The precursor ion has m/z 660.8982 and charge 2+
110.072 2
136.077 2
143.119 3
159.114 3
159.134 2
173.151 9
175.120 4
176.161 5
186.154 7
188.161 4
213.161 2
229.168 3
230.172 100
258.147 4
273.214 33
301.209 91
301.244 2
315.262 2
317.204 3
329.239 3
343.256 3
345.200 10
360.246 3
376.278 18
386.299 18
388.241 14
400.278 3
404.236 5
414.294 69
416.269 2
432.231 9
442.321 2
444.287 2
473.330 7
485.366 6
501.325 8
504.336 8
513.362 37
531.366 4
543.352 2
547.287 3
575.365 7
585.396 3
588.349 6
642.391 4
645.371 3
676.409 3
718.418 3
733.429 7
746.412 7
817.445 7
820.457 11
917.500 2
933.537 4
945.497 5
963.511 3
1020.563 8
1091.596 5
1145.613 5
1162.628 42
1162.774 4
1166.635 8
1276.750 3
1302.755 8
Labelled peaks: 376.278 y1; 504.336 y2; 575.365 y3; 676.409 y4; 733.429 y5; 820.457 y6; 933.537 y7; 1020.563 y8; 301.209 b1; 388.241 b2; 501.325 b3; 588.349 b4; 645.371 b5; 746.412 b6; 817.445 b7; 945.497 b8; 273.214 a1; 360.246 a2; 473.330 a3; 718.418 a6
Sequence: [+229.1629]-ASLSGTAQK[+229.1629]
Reliability: confident
Mods: a TMT 6/10/11-plex tag on the N-terminus and a TMT 6/10/11-plex tag on K9
Mass error: +0.3 ppm
Share of listed intensity explained: 37%
Backbone bonds with an ion: 8 of 8
Residues the ladder does not order: none

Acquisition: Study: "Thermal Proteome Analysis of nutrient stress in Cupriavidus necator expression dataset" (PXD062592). Origin (species): Cupriavidus necator H16. Conditions of this sample: strain: H16; material: cells. The protease here was trypsin. MS/MS acquired on Q Exactive. The peak lists were processed by MaxQuant, which moves fragments of known charge to their 1+ m/z.